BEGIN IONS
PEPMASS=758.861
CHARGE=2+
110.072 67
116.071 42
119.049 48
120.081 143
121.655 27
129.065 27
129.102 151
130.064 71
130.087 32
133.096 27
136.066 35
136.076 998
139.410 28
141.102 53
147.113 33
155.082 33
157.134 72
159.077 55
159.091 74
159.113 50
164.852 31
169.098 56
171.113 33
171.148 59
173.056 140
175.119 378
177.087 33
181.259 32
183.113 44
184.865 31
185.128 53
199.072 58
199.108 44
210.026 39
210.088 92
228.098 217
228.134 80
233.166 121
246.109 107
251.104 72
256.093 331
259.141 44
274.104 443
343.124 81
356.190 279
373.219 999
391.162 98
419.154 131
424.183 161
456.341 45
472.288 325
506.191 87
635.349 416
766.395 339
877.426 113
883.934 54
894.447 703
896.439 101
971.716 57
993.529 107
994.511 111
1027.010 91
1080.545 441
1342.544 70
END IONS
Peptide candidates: {"DGTYSVQMYVPTR": "99%"}
Elemental formula: C66H101N17O22S | Share of listed intensity explained: 71% | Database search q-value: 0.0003 | Order not shown by the fragments: D1-G2, P11-T12
Peak annotations: immonium Y (136.08), int(GT) (159.08), int(PT-28) (171.11), b2 (173.06), y1 (175.12), int(PT) (199.11), int(VQ) (228.13), a3 (246.11), int(YS) (251.10), b3-18 (256.09), y2-17 (259.14), b3 (274.10), y3-17 (356.19), y3 (373.22), b4-18 (419.15), y4 (472.29), b5-18 (506.19), y5 (635.35), y6 (766.40), y7-17 (877.43), y7 (894.45), y8 (993.53), y9 (1080.55)

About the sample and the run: This one is from Synechococcus elongatus PCC 7942 = FACHB-805. Experimental condition: strain: PCC 7942; material: cells; genotype: sucrose export strain (CscB-SPS); extract: streptavidin-enriched biotinylated proteins; comparison: RpaA-APEX2 bait versus parent strain without fusion. Proteolytic enzyme: trypsin. The instrument in this experiment was Q Exactive. Note that fragments of known charge are reported as if singly charged.